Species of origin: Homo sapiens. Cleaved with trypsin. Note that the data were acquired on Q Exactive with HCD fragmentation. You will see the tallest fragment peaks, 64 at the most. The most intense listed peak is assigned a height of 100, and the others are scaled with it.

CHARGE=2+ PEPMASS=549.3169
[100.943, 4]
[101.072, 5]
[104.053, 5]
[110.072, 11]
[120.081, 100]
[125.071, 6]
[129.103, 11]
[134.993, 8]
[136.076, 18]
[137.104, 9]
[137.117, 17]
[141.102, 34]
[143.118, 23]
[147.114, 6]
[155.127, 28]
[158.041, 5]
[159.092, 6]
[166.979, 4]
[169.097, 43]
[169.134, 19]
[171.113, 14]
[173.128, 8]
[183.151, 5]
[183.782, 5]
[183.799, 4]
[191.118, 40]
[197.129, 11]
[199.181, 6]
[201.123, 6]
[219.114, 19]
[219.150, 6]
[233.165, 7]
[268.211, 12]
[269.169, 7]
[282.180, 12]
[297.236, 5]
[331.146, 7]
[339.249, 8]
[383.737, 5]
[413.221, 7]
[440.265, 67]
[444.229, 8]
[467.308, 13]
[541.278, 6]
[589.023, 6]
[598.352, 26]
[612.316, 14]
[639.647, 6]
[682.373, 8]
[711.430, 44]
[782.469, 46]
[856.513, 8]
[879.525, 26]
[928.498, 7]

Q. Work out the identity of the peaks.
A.
y1: 155.127
y2: 268.211
y3: 339.249
y4: 467.308
y5: 598.352
y6: 711.430
y7: 782.469
y8: 879.525
y8^2+: 440.265
b2: 219.114
y1-18: 137.117
a2: 191.118
internal-AP-28: 141.102
internal-AP: 169.097
internal-PAI: 282.180
internal-MQA: 331.146
internal-PAIM: 413.221
internal-AIMQ: 444.229
internal-PAIMQ: 541.278
internal-PAIMQA: 612.316
immonium Q: 101.072
immonium M: 104.053
immonium F: 120.081

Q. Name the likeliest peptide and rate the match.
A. FAPAIMQALK[+8.0142]
ID confidence: 99%

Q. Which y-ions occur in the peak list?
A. y1, y2, y3, y4, y5, y6, y7 and y8.